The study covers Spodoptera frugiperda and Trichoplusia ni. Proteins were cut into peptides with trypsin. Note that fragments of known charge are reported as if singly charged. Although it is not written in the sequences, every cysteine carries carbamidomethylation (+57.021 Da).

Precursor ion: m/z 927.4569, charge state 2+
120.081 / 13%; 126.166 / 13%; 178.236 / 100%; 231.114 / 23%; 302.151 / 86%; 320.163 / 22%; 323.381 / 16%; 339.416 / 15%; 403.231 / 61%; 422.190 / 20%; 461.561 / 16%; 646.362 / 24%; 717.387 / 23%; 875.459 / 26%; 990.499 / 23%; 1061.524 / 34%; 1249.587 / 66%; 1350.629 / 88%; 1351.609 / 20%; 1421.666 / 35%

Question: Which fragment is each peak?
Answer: y4 at 403.231 | y7 +GSV at 646.362 | y8 +A at 717.387 | y10 +SA at 875.459 | y11 +D at 990.499 | y12 +A at 1061.524 | y14 +GM at 1249.587 | y15 +T at 1350.629 | y16 +A at 1421.666 | b3 +FTA at 320.163 | b2-H2O at 231.114 | b3-H2O at 302.151 | immonium F at 120.081

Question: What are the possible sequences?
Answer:
1) FTALATGMADSAAGSVAGQK	99%

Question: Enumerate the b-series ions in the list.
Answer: b3.